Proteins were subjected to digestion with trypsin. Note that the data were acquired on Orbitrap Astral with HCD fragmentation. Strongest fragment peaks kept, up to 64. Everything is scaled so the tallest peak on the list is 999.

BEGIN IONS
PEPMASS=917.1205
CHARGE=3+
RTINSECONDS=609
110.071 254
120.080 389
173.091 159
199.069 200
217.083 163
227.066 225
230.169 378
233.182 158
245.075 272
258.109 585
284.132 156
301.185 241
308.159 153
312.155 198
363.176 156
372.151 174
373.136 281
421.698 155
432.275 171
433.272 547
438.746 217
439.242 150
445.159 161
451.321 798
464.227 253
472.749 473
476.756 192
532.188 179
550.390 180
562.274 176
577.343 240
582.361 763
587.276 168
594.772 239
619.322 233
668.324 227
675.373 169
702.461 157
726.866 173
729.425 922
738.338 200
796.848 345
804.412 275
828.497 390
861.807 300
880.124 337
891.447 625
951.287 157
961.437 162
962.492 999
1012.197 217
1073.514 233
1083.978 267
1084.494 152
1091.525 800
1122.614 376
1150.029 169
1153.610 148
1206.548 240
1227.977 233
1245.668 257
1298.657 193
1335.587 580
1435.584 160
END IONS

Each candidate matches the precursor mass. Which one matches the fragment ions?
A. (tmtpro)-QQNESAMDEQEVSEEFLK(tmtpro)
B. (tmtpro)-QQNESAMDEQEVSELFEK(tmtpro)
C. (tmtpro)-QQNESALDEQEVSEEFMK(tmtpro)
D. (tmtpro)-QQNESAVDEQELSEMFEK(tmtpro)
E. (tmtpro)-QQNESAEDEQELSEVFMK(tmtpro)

(tmtpro)-QQNESAEDEQELSEVFMK(tmtpro) (E). Matching b and y ions: 6 for A, 6 for B, 8 for C, 6 for D and 12 for E.

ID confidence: very strong
Assigned peaks: {"y1": 451.321, "y2": 582.361, "y3": 729.425, "y4": 828.497, "b1": 433.272, "b3": 675.373, "b4": 804.412, "b5": 891.447, "b6": 962.492, "b7": 1091.525, "b8": 1206.548, "b9": 1335.587, "y17-H2O++": 1150.029, "b7-H2O": 1073.514, "internal-ES-H2O": 199.069, "internal-ES": 217.083, "internal-ED-H2O": 227.066, "internal-ED": 245.075, "internal-EQ": 258.109, "internal-QNE": 372.151, "internal-DEQ": 373.136, "internal-AEDE": 445.159, "imm. F": 120.080}